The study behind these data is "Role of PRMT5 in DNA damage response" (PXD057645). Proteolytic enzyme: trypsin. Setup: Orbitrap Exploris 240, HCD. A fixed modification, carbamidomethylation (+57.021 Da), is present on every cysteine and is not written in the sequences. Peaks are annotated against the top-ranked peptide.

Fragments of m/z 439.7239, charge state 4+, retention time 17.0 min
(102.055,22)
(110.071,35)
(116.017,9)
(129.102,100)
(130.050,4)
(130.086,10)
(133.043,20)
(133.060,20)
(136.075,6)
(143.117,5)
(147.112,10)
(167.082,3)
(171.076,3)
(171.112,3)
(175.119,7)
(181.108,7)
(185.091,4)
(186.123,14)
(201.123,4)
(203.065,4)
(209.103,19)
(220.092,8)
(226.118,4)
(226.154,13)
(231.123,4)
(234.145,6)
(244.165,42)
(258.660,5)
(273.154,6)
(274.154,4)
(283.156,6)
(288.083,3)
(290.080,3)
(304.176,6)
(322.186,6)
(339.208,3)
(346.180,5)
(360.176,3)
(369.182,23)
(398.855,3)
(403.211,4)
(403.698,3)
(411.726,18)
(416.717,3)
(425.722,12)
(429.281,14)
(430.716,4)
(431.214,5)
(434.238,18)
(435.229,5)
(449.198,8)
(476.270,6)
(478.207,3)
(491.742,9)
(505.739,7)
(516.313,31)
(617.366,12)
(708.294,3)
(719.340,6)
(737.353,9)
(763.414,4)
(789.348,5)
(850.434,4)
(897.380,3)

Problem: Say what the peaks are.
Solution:
- 147.112: y1 +K
- 244.165: y2 +P
- 429.281: y4 +GK
- 516.313: y5 +S
- 258.660: y5(2+)
- 617.366: y6 +T
- 209.103: b2 +HA
- 322.186: b3 +L
- 283.156: b5(2+) +KN(+0.98)
- 737.353: b7 +GD
- 369.182: b7(2+)
- 850.434: b8 +I
- 425.722: b8(2+)
- 505.739: b9(2+) +C
- 129.102: y1-H2O
- 130.086: y1-NH3
- 226.154: y2-H2O
- 304.176: b3-H2O
- 274.154: b5-H2O(2+)
- 719.340: b7-H2O
- 360.176: b7-H2O(2+)
- 416.717: b8-H2O(2+)
- 181.108: a2
- 186.123: int(GK)
- 273.154: int(SGK)
- 288.083: int(N(+0.98)GD)
- 290.080: int(CE)
- 102.055: imm. E
- 110.071: imm. H
- 133.043: imm. C(cam)

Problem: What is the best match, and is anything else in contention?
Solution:
1. HALKN(+0.98)GDICETSGKPK - 0.98